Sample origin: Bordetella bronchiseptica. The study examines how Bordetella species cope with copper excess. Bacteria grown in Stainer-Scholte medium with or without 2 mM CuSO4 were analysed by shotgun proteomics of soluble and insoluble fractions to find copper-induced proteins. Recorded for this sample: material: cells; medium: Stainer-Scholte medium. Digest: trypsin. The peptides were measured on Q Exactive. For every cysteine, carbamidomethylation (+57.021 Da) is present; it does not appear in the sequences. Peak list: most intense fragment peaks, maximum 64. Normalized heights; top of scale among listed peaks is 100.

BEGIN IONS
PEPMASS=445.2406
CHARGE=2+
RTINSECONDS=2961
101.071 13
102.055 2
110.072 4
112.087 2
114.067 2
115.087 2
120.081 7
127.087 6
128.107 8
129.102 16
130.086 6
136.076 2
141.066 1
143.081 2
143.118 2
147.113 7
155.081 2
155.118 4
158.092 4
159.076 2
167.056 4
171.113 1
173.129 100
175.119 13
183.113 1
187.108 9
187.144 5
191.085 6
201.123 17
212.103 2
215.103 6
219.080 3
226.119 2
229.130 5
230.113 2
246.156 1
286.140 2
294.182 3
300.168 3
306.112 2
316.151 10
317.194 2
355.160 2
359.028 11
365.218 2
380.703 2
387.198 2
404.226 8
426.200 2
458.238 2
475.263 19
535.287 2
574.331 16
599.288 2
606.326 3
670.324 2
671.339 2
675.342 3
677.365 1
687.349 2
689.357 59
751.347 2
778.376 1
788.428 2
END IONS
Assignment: TVDVASAAR - almost certain
Elemental formula: C36H64N12O14
Order not fixed by the main ion series: none
Interpreted peaks:
| m/z | ion |
|---|---|
| 175.119 | y_1 |
| 246.156 | y_2 |
| 317.194 | y_3 |
| 404.226 | y_4 |
| 475.263 | y_5 |
| 574.331 | y_6 |
| 689.357 | y_7 |
| 788.428 | y_8 |
| 201.123 | b_2 |
| 316.151 | b_3 |
| 158.092 | y_1-17 |
| 229.130 | y_2-17 |
| 300.168 | y_3-17 |
| 387.198 | y_4-17 |
| 458.238 | y_5-17 |
| 183.113 | b_2-18 |
| 173.129 | a_2 |
| 115.087 | int(AA-28) |
| 141.066 | int(AS-18) |
| 143.081 | int(AA) |
| 143.118 | int(VA-28) |
| 159.076 | int(AS) |
| 171.113 | int(VA) |
| 187.108 | int(VD-28) |
| 212.103 | int(ASA-18) |
| 215.103 | int(VD) |
| 230.113 | int(ASA) |
| 286.140 | int(DVA) |
| 112.087 | immonium R-17 |